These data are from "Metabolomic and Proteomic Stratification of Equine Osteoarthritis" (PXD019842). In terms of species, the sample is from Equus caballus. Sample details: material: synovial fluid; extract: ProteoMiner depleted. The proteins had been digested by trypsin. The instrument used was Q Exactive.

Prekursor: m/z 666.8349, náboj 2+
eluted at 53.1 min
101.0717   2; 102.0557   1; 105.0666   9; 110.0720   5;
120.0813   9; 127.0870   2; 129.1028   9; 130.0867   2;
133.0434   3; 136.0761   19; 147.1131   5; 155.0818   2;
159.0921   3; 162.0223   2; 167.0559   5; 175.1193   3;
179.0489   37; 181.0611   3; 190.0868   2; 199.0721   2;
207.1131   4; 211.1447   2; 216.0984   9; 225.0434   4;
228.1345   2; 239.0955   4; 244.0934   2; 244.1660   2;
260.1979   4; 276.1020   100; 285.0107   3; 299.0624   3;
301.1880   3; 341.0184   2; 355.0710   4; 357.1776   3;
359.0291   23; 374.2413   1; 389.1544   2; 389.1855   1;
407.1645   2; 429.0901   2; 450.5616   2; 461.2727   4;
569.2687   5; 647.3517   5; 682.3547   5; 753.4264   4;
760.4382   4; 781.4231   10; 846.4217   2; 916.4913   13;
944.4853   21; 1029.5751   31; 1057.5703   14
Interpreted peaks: 179.05 -> y1, 276.10 -> y2, 389.19 -> y3, 155.08 -> b2, 569.27 -> b5, 682.35 -> b6, 781.42 -> b7, 944.49 -> b8, 1057.57 -> b9, 127.09 -> a2, 753.43 -> a7, 916.49 -> a8, 1029.58 -> a9, 211.14 -> int(LP), 102.06 -> Imm-E, 133.04 -> Imm-C(cam), 136.08 -> Imm-Y
Best candidate: GPREEIVYLPC[+57.0215]
Est. probability: 99%
PTMs: carbamidomethylation on C11 | Theoretical neutral mass: 1331.6544 Da | Bond coverage: 7 of 10 | Source protein: Methanethiol oxidase (SELENBP1, F7CI32) | Protein positions: 136-146 | Taxon: Equus caballus | Observed mass: 1331.655 Da | Residues the ladder does not order: G1-P2, R3-E5